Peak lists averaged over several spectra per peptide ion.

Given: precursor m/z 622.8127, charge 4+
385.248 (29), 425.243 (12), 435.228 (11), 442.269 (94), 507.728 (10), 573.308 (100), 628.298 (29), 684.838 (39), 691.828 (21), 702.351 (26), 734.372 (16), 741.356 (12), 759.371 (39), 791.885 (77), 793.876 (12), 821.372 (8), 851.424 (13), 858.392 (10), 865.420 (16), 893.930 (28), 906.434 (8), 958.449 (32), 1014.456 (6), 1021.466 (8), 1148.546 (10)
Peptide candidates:
1. SLPHPSEEHIQLVDFGEMGPIR	confident
PTMs: none
Cleavages seen: 11 of 21
Stretches of unproven order: S1-H4, P5-H9, I10-Q11, P20-R22
Identified fragments: 385.25 -> y3; 442.27 -> y4; 573.31 -> y5; 702.35 -> y6; 759.37 -> y7; 906.43 -> y8; 1021.47 -> y9; 435.23 -> b4; 1014.46 -> b9; 507.73 -> b9^2+; 628.30 -> b11^2+; 684.84 -> b12^2+; 734.37 -> b13^2+; 791.89 -> b14^2+; 865.42 -> b15^2+; 893.93 -> b16^2+; 958.45 -> b17^2+; 425.24 -> y4-17; 741.36 -> y7-18; 1148.55 -> b21-18^2+

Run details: This sample is of Zea mays origin. For these spectra the fragmentation method was CID.